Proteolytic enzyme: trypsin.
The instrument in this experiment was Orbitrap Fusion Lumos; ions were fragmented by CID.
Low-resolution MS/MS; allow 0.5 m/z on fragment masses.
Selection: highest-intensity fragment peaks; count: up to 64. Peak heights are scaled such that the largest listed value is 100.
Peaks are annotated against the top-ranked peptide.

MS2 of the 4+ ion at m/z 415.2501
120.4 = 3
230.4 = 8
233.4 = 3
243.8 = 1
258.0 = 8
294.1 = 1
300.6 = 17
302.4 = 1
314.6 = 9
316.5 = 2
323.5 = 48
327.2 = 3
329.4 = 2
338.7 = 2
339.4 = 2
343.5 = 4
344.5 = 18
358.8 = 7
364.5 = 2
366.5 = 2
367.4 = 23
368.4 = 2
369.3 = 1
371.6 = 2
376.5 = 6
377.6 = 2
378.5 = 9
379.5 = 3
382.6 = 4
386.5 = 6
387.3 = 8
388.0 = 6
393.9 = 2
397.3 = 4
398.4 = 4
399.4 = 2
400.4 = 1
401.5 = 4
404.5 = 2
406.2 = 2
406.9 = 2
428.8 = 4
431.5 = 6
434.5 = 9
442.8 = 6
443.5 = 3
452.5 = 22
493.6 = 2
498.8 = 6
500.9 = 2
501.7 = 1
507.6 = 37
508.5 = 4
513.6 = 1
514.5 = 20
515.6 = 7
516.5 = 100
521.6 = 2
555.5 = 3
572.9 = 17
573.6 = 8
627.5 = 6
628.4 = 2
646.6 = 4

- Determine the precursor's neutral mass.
  Evaluating 4 × (m/z − 1.00728) gives 1656.971 Da.

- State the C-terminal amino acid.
  Lysine [K].

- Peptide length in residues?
  Number of residues: 9.

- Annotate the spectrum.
  120.4 immonium F | 314.6 b3++ | 323.5 y3++ | 367.4 b1 | 368.4 b1 iso1 | 376.5 y1 | 377.6 y1 iso1 | 378.5 b4++ | 388.0 y4++ | 452.5 y5++ | 507.6 b6++ | 514.5 b2 or y2-H2O | 516.5 y6++ | 572.9 y7++ | 646.6 y8++

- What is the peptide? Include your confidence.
  [TMT6plex]-HFLQEELRK[TMT6plex]
Conf.: 0.98